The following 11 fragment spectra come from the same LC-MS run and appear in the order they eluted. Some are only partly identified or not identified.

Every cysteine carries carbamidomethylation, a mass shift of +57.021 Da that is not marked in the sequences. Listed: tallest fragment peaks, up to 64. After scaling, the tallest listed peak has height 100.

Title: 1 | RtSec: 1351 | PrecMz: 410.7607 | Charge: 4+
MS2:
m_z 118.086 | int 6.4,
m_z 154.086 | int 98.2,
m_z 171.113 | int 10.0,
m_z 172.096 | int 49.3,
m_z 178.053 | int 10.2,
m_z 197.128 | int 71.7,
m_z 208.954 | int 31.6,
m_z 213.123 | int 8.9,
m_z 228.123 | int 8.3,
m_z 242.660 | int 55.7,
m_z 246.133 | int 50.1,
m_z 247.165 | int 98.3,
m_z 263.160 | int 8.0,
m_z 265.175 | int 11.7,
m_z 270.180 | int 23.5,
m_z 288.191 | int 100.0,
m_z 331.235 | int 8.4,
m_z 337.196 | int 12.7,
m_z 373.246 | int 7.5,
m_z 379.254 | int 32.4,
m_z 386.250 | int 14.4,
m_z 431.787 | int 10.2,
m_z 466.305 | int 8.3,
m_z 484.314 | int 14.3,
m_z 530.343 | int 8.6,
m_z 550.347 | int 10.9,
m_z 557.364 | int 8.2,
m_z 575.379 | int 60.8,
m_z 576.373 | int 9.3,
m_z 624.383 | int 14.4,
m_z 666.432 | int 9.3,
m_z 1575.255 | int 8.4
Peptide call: not identified

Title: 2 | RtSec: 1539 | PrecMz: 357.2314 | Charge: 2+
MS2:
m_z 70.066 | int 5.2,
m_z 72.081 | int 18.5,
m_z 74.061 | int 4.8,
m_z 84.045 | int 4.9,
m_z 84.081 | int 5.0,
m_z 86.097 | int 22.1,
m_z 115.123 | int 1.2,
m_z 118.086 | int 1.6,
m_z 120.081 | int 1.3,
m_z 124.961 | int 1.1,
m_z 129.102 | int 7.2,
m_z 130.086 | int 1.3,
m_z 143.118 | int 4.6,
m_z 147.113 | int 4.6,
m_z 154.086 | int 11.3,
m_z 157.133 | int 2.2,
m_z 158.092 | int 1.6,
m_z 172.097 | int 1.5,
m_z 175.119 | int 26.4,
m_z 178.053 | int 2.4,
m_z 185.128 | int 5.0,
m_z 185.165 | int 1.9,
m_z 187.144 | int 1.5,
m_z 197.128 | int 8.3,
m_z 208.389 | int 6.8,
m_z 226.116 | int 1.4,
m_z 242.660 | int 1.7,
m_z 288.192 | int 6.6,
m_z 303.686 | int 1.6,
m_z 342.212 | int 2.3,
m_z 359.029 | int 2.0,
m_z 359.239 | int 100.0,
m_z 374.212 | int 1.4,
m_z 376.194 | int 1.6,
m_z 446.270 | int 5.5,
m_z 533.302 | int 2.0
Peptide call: none found

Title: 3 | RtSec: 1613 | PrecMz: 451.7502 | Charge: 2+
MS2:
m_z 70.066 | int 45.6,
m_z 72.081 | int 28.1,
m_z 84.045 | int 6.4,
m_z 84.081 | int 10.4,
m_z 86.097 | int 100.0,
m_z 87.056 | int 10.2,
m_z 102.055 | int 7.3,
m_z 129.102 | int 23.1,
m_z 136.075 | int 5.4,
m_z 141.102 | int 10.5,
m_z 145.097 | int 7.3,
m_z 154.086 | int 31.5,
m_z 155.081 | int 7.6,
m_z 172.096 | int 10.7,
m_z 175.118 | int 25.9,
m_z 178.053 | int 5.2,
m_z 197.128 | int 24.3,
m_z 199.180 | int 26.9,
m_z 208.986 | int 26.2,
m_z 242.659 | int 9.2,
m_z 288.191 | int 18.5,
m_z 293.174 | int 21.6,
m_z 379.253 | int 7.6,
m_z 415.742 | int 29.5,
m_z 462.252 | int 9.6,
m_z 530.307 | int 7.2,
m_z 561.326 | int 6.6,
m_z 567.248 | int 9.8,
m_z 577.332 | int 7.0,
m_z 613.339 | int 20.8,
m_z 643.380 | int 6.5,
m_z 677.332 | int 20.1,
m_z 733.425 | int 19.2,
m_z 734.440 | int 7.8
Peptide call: unassigned

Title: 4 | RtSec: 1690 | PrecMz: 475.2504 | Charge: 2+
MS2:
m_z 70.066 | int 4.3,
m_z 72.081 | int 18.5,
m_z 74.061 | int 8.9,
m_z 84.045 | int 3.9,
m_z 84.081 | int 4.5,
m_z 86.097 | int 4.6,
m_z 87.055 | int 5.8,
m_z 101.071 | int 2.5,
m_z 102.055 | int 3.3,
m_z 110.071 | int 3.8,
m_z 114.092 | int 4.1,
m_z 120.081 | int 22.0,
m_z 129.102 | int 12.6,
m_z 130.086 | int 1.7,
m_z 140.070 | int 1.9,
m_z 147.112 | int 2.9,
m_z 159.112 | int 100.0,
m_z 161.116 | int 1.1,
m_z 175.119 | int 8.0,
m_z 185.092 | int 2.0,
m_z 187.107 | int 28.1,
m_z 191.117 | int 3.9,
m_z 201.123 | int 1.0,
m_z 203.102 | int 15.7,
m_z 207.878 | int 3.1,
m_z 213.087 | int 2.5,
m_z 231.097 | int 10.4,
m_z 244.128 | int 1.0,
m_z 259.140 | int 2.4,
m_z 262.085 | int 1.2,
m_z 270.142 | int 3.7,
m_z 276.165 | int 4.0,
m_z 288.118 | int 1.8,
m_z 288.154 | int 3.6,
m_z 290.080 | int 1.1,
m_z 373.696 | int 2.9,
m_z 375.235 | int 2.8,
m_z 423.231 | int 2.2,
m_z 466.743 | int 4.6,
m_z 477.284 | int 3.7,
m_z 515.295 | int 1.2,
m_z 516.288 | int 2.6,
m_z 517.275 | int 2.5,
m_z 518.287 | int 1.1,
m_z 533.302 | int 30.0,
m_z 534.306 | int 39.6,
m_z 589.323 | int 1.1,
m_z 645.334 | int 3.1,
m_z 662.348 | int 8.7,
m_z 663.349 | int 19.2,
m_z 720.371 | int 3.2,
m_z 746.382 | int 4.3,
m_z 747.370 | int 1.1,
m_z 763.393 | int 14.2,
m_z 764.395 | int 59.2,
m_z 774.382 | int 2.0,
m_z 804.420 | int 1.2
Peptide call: LSTMRDAR
How sure: 25%
Runners-up: other (confidence 75%)
Ions assigned:
| m/z | ion |
|---|---|
| 74.061 | immonium T |
| 175.119 | y1 |
| 86.097 | immonium L/I |
| 466.743 | precursor-NH3++ |
| 517.275 | y4 |
| 589.323 | b5 |
| 201.123 | b2 |

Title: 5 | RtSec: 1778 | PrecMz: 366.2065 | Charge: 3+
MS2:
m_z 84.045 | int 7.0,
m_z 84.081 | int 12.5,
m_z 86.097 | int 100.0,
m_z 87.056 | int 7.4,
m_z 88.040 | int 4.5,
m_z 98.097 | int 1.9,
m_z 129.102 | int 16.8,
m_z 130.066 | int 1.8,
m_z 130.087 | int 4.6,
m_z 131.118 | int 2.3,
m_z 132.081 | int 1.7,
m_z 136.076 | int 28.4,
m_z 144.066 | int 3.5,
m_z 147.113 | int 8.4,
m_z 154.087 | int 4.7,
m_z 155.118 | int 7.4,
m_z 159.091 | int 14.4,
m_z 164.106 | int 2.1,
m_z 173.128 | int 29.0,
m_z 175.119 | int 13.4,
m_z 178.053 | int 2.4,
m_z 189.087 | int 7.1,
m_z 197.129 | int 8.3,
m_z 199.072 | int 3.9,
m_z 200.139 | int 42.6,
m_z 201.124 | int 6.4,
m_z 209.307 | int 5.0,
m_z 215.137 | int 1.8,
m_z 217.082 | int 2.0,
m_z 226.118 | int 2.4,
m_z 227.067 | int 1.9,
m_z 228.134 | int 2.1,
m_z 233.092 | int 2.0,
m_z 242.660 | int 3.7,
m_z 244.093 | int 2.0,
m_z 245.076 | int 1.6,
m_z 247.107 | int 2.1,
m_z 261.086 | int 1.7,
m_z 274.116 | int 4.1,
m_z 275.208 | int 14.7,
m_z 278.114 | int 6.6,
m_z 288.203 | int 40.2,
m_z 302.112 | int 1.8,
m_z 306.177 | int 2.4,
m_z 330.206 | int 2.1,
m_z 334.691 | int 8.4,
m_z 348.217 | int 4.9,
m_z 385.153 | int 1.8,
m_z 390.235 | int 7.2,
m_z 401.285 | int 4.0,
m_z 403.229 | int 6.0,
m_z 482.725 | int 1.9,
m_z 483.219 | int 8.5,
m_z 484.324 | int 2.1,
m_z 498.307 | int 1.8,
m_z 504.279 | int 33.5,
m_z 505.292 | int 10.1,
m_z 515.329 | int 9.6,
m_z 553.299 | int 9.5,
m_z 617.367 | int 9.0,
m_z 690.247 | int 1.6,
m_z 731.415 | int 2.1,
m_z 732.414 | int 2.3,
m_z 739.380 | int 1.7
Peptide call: unknown

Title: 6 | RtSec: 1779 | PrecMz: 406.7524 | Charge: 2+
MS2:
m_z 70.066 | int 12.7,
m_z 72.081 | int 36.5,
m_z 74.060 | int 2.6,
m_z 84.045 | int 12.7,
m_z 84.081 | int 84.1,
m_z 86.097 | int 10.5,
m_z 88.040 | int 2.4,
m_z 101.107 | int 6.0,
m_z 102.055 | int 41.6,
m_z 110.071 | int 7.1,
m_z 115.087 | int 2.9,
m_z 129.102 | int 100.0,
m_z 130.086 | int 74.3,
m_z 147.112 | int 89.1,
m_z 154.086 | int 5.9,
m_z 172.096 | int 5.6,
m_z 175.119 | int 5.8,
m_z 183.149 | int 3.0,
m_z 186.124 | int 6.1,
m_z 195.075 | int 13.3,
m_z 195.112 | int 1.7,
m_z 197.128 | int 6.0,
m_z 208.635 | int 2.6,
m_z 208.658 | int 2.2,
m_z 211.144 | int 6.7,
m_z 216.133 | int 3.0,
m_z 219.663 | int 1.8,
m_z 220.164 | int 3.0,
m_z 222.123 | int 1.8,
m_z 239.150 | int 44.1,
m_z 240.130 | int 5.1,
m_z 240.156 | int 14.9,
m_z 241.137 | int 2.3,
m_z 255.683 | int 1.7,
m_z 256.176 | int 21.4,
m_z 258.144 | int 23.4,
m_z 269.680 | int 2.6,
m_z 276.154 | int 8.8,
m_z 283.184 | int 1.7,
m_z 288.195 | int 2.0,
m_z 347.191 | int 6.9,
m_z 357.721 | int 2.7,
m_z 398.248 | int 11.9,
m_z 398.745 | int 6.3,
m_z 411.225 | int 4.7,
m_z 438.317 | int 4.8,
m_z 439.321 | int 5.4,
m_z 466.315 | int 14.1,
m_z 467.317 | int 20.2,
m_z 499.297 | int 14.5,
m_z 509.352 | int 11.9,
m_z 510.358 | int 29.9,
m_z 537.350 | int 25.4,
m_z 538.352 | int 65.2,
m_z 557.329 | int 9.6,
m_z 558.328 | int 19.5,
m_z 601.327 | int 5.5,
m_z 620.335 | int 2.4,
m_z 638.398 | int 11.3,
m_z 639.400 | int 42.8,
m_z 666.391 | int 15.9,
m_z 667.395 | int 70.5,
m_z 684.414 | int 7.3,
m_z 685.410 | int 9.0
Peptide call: VRPLAEK
How sure: 60%
Runners-up: other (confidence 40%)
Ions assigned:
| m/z | ion |
|---|---|
| 129.102 | y1-H2O |
| 147.112 | y1 |
| 84.081 | immonium K-NH3 |
| 130.086 | y1-NH3 |
| 239.150 | b2-NH3 |
| 102.055 | immonium E |
| 72.081 | immonium V |
| 537.350 | b5 |
| 258.144 | y2-H2O |
| 256.176 | b2 |
| 666.391 | b6 |
| 466.315 | b4 |
| 84.045 | immonium E-H2O |
| 70.066 | immonium P |
| 509.352 | a5 |
| 638.398 | a6 |
| 86.097 | immonium L/I |
| 557.329 | y5 |
| 276.154 | y2 |
| 347.191 | y3 |
| 101.107 | immonium K |
| 438.317 | a4 |
| 411.225 | int(PLAE) |

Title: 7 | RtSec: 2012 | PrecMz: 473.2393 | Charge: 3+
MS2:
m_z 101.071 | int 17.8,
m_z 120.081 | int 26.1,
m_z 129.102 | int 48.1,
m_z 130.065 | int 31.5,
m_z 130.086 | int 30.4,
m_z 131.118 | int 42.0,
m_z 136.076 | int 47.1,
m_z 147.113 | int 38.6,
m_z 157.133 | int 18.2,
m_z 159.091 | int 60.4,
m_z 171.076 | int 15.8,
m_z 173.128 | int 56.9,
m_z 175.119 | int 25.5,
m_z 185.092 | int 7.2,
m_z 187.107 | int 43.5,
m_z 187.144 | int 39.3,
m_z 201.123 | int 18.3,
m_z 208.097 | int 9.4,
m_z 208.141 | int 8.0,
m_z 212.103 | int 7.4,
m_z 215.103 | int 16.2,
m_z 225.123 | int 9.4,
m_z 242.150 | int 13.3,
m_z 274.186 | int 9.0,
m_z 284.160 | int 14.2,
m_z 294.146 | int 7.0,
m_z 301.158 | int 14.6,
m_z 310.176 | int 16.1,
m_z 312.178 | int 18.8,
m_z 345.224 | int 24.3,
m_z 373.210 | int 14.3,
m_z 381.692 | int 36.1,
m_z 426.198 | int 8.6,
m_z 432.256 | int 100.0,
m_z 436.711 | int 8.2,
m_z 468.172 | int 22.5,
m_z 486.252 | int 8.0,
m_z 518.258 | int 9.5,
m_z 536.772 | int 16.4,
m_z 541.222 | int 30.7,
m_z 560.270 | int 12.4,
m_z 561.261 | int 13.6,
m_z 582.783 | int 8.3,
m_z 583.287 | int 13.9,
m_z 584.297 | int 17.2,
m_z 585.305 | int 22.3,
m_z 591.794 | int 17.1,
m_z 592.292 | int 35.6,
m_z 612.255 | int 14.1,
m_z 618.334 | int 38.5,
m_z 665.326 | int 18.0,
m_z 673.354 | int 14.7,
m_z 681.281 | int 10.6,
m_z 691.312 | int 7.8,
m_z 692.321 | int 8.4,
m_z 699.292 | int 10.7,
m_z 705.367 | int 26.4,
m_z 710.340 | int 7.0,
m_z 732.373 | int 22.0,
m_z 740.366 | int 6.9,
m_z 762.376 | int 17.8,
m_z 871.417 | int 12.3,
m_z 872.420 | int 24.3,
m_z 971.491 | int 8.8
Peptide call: not identified

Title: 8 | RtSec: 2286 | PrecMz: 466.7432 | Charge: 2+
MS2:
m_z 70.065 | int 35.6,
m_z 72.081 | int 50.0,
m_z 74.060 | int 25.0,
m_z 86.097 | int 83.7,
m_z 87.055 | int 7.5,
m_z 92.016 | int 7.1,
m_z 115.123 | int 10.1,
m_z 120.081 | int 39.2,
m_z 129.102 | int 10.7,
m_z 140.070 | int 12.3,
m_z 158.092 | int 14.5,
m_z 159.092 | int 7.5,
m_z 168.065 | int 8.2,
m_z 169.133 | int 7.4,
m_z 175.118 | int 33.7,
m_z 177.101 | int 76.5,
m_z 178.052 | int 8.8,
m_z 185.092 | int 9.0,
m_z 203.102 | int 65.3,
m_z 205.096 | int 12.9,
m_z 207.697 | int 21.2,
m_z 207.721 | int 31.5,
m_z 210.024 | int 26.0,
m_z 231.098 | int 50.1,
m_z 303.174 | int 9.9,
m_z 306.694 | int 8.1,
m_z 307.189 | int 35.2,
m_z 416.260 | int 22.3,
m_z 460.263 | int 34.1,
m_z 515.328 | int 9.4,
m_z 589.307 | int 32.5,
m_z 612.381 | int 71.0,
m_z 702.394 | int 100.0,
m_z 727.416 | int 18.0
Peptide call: TELEWVR
How sure: 65%
Runners-up: other (confidence 35%)
Ions assigned:
| m/z | ion |
|---|---|
| 702.394 | y5 |
| 86.097 | immonium L/I |
| 203.102 | a2 |
| 231.098 | b2 |
| 72.081 | immonium V |
| 460.263 | y3 |
| 175.118 | y1 |
| 589.307 | y4 |
| 74.060 | a1 |
| 158.092 | y1-NH3 |
| 159.092 | immonium W |

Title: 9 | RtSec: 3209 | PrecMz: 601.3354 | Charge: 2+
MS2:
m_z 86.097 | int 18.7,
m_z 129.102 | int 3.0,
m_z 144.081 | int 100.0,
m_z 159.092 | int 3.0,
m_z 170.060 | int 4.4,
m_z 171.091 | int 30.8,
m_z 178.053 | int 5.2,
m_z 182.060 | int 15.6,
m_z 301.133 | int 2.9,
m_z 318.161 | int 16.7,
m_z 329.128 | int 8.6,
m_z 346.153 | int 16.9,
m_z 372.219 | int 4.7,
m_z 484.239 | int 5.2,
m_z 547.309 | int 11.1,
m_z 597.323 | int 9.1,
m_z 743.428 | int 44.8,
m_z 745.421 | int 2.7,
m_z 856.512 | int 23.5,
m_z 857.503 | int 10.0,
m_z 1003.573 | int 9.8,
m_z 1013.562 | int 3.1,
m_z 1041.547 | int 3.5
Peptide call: no peptide assigned

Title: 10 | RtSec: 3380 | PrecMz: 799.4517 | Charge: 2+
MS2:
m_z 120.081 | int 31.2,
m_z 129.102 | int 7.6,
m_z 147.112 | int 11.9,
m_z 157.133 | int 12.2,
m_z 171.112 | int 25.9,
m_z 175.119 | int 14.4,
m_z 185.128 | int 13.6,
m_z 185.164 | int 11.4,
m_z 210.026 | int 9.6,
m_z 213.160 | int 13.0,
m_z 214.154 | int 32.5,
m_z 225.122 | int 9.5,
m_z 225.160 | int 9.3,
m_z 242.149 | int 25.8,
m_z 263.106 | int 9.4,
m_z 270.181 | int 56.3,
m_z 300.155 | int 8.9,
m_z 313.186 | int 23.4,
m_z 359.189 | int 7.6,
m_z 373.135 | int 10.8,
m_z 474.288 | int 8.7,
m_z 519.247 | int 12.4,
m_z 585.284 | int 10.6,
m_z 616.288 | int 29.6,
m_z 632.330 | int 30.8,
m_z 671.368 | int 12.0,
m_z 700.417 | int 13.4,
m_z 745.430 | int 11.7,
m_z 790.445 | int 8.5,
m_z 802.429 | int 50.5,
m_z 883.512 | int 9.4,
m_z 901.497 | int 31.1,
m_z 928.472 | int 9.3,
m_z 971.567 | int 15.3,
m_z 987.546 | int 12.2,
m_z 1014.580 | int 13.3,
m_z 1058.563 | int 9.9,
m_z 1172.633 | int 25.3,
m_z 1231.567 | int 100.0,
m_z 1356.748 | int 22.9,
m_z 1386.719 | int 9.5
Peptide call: unidentified

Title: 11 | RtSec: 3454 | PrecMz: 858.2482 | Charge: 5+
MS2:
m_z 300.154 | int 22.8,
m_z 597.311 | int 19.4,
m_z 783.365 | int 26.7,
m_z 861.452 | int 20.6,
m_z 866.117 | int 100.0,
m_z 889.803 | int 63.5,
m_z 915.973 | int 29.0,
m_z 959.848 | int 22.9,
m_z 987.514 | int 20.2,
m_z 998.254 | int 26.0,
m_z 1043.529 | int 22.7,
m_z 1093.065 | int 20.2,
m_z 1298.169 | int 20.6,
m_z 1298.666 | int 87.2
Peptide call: EAVTDLGGDPDKVNPLAPAELVIDHSVIIDVFGRPDAFER
How sure: 60%
Runners-up: other (confidence 40%)
Ions assigned:
| m/z | ion |
|---|---|
| 300.154 | b3 |
| 1043.529 | y18++ |
| 1298.169 | y23++ |
| 1093.065 | y19++ |
| 597.311 | y10++ |

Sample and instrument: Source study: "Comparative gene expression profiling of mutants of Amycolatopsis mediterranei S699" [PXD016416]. Sample organism: Amycolatopsis mediterranei S699. Sample conditions: material: cells. Proteolysis: trypsin. These spectra were measured on Q Exactive.